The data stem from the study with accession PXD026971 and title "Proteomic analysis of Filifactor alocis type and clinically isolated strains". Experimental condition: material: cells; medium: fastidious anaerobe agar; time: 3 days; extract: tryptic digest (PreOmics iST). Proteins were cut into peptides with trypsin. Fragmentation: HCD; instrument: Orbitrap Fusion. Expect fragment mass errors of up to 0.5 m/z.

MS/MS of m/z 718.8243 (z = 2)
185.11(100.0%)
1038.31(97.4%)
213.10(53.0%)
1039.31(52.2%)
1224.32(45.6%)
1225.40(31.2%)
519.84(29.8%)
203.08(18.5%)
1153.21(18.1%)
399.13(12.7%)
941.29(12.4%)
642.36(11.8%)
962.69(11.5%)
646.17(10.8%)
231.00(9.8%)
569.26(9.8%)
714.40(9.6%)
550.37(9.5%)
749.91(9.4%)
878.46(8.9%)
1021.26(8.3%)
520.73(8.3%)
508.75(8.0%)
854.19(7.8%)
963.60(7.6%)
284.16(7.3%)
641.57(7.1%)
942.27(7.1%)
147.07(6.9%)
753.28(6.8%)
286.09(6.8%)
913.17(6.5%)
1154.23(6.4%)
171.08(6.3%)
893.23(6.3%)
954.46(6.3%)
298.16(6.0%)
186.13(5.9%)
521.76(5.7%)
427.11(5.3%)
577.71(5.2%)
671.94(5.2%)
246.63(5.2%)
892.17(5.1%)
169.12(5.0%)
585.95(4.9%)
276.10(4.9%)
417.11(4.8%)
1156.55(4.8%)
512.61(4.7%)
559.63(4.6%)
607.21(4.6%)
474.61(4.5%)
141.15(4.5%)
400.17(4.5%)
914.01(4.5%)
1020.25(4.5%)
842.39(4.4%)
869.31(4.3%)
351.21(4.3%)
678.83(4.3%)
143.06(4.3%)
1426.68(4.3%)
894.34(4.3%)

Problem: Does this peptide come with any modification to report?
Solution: No, none.

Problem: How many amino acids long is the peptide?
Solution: Number of residues: 13.

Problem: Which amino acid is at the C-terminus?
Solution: Lysine [K].

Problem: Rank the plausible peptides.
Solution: IVADPSTMNDMDK 0.99

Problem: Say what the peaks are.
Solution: 185.11 = a2; 1038.31 = y9; 213.10 = b2; 1039.31 = y9 13C; 1224.32 = y11; 1225.40 = y11 13C; 519.84 = y9²⁺; 1153.21 = y10; 399.13 = b4; 941.29 = y8; 1021.26 = y9-NH3; 854.19 = y7; 284.16 = b3; 942.27 = y8 13C; 147.07 = y1; 753.28 = y6; 1154.23 = y10 13C; 400.17 = b4 13C; 1020.25 = y9-H2O

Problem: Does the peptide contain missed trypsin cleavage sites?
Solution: No, none.